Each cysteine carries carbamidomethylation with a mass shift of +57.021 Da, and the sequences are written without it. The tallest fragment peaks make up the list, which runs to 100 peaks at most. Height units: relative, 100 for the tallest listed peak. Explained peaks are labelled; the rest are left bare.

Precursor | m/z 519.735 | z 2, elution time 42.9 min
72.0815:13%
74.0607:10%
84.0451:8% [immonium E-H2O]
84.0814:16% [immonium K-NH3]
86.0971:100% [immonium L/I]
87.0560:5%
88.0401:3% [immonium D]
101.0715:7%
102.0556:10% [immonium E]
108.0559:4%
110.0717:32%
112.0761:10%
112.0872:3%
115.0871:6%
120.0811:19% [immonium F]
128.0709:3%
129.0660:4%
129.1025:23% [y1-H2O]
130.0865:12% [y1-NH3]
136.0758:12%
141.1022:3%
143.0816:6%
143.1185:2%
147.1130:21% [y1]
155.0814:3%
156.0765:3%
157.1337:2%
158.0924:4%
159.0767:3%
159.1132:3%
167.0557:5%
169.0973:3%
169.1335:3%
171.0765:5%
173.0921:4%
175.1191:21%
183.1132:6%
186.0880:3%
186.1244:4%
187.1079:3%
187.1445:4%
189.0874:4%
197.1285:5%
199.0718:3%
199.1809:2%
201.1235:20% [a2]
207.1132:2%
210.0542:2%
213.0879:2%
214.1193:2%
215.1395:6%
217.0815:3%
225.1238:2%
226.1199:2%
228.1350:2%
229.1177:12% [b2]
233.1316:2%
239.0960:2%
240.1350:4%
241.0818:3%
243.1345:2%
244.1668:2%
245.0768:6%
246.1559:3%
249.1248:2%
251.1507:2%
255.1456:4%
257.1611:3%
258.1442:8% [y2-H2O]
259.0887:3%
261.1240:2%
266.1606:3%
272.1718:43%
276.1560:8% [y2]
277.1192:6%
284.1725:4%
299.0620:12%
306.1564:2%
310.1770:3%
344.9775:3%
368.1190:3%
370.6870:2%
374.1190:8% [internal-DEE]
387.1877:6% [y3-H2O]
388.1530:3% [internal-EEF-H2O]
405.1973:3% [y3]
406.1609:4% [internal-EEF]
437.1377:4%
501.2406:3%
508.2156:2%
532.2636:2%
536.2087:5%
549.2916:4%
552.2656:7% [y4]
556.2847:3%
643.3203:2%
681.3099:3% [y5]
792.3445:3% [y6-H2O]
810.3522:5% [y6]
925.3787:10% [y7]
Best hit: IDEEFEEK
Reliability: very strong, 99%
Mods: none; Monoisotopic mass: 1037.4553 Da; Intensity explained: 45%; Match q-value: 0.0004; Precursor neutral mass: 1037.455 Da; Residues the ladder does not order: none

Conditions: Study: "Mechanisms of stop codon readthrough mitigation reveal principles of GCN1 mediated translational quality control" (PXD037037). Species listed for the study: Caenorhabditis elegans and Homo sapiens. Enzyme used for proteolysis: trypsin. For these measurements the instrument was Q Exactive HF and fragmentation was done by HCD.